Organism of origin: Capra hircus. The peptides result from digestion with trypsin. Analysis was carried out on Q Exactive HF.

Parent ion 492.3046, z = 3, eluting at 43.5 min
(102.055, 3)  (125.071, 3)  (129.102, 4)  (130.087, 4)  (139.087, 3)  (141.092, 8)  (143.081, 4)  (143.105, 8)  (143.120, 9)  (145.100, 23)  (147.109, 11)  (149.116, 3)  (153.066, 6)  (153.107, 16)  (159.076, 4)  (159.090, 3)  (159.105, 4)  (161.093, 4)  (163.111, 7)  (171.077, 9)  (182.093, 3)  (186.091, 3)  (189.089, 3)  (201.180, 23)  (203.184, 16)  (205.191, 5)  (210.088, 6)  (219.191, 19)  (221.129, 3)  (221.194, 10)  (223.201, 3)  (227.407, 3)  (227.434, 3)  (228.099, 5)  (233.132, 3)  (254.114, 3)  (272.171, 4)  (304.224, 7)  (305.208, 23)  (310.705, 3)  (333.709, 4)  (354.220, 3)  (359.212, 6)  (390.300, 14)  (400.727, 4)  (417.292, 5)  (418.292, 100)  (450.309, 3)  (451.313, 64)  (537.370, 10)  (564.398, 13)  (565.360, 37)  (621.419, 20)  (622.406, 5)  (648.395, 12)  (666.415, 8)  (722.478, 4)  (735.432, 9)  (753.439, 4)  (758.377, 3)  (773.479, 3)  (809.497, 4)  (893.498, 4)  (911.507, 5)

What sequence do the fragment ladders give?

Precursor neutral mass is 1473.892 Da (m/z 492.3046, charge state 3+).

Starting from water plus a proton (19.018), the y series reads from the C-terminus:
y1 451.313: +432.295 = K(+304.21)
y2 564.398: +113.085 = L/I
y3 621.419: +57.021 = G
y5 809.497: +188.078 = a gap consistent with G + M, or S + T
From: last y ion; to: whole peptide (MH+); difference: 665.40 = unidentified residues

With a proton (1.007) as the starting point, the b ladder from the N-terminus reads:
b1 418.292: +417.285 = L/I with the terminal +304.21
b2 565.360: +147.068 = F
b4 753.439: +188.079 = a gap consistent with G + M, or S + T
b6 911.507: +158.068 = a gap consistent with A + S, or G + T
From the last b ion to the whole peptide (MH+, less water): 545.38 = a gap consistent with K(+304.21) + L/I

Between the cleavages of b 565.360 and y 809.497, by the precursor mass: 101.05 = T
Between the cleavages of b 753.439 and y 809.497, by the precursor mass: 87.03 = S
Between the cleavages of b 753.439 and y 621.419, by the precursor mass: 101.05 = T

Match = (itraq8)-LFTSTGLK(itraq8), mass (calc.) = 1473.902 Da. Telling L from I takes more than these masses.

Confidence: 99%
Fragment annotation: 451.313 = y1, 564.398 = y2, 621.419 = y3, 809.497 = y5, 418.292 = b1, 565.360 = b2, 753.439 = b4, 911.507 = b6, 648.395 = b3-H2O, 735.432 = b4-H2O, 893.498 = b6-H2O, 390.300 = a1, 537.370 = a2, 159.076 = internal TG, 305.208 = tag ion